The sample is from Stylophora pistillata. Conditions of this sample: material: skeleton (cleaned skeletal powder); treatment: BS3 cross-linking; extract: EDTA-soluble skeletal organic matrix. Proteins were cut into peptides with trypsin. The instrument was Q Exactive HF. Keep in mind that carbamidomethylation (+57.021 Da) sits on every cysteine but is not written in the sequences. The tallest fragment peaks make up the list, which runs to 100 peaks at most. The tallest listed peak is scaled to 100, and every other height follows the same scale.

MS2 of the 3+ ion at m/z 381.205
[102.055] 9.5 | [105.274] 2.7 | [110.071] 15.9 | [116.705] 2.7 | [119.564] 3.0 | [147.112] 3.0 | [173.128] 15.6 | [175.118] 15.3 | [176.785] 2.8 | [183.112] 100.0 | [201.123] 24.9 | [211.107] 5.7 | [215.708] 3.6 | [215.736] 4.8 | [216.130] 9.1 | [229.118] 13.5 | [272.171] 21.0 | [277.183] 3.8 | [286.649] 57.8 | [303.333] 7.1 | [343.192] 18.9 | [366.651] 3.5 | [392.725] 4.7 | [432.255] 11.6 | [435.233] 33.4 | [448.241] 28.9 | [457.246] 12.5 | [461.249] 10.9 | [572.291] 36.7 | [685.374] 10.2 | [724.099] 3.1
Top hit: EVEVIHYPR, probability 99%
Modified residues: none
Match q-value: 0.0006
Order not fixed by the main ion series: E1-V2
Fragment matches: {"102.055": "a1", "110.071": "H immonium", "175.118": "y1", "201.123": "a2", "211.107": "b2-H2O", "229.118": "b2", "272.171": "y2", "286.649": "y4++", "343.192": "y5++", "392.725": "y6++", "435.233": "y3", "448.241": "y7-H2O++", "457.246": "y7++", "572.291": "y4", "685.374": "y5"}